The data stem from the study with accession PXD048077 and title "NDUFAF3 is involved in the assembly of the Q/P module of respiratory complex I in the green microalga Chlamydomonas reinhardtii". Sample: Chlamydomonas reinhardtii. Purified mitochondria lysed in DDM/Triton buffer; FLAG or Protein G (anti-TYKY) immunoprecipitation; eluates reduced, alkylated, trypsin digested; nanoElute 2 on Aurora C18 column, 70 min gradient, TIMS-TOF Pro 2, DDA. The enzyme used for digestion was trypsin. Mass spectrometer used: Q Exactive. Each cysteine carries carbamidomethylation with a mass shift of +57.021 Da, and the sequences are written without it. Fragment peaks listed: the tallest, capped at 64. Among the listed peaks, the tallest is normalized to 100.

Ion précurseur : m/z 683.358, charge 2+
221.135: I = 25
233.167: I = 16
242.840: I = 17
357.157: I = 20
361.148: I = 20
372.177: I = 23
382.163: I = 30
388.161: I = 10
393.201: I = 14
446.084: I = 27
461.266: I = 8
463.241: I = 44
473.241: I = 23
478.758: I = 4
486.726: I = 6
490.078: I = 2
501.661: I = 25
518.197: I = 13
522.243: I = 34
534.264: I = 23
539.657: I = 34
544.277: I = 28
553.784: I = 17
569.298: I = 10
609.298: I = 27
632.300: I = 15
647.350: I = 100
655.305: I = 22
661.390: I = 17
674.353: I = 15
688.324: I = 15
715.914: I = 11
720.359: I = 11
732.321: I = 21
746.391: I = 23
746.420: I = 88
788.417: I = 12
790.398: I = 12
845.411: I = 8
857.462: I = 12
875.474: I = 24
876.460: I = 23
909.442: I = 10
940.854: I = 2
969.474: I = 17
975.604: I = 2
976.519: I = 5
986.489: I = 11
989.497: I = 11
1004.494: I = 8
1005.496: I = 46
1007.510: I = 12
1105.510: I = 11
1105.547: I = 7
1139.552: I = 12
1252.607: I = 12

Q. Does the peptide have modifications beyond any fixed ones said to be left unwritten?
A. No, none to report.

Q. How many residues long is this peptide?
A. 12 residues long.

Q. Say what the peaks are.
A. 463.24 y4, 534.26 y5 +A, 647.35 y6 +L, 746.42 y7 +V, 875.47 y8 +E, 1004.49 y9 +E, 1252.61 y11 +FT, 1105.55 b10, 857.46 y8-18, 986.49 y9-18, 544.28 y10-18^2, 473.24 b4-18, 233.17 a2, 674.35 parent-18^2, 388.16 internal AAMN

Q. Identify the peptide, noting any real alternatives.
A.
1. LFTEEVLAAMNK - 99%